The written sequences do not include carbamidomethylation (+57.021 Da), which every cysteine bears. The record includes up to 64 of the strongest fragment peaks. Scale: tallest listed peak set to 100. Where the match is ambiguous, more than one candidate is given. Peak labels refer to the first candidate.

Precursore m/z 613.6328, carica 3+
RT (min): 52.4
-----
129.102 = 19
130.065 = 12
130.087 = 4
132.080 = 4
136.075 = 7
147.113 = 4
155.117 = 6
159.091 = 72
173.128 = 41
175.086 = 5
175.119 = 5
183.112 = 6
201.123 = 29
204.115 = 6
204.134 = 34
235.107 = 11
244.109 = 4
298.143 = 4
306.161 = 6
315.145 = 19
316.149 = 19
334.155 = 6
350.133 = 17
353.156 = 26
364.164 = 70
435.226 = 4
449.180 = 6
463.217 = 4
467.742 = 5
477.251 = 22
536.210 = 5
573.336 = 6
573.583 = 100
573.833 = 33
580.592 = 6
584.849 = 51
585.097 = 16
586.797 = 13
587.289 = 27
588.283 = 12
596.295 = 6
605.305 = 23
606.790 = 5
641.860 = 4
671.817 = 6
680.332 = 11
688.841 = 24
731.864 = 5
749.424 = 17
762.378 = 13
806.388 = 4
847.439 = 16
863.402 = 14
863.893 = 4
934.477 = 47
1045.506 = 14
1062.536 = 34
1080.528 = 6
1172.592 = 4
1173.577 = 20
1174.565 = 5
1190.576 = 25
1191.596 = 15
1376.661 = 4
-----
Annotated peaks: 129.102 = y1-H2O, 130.087 = y1-NH3, 147.113 = y1, 159.091 = imm W, 173.128 = a2, 183.112 = b2-H2O, 201.123 = b2, 204.134 = y2, 298.143 = b3-H2O, 306.161 = internal FW-CO, 315.145 = internal WQ, 316.149 = b3, 334.155 = internal FW, 350.133 = internal SDF, 364.164 = y3, 449.180 = internal DFW, 463.217 = b4, 467.742 = y7²⁺, 477.251 = y4, 536.210 = internal SDFW, 586.797 = y9-H2O²⁺, 587.289 = y9-NH3²⁺, 588.283 = y5-NH3, 605.305 = y5, 680.332 = y10-NH3²⁺, 688.841 = y10²⁺, 762.378 = y11²⁺, 847.439 = y6, 863.402 = y13²⁺, 934.477 = y7, 1045.506 = y8-NH3, 1062.536 = y8, 1172.592 = y9-H2O, 1173.577 = y9-NH3, 1190.576 = y9, 1376.661 = y10
Likeliest peptide: LSDFWQQSK[GG]QICGK 99%
Molecular formula: C80H123N23O25S | Error: -0.8 ppm | Bonds covered: 13 of 13 | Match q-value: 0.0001 | Protein match: Ubiquitin-associated and SH3 domain-containing protein B (Ubash3b, Q8BGG7) | Species: Mus musculus | Observed mass: 1837.877 Da | Residues whose order the peaks leave open: none

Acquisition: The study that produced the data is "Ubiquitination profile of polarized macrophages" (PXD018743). Taxonomy: Mus musculus. The study profiles protein ubiquitination in mouse macrophages polarized by different stimuli. Macrophages treated with PBS (control), LPS (pro-inflammatory) or IL-4 (alternative stimulation) were subjected to ubiquitin-remnant (K-ε-GG) peptide enrichment and label-free LC-MS/MS, one run per condition. Sample conditions: material: macrophages; treatment: lipopolysaccharide; extract: K-ε-GG ubiquitin remnant peptide enrichment. Protein cleavage by trypsin. Fragmentation by HCD; spectra measured on Q Exactive.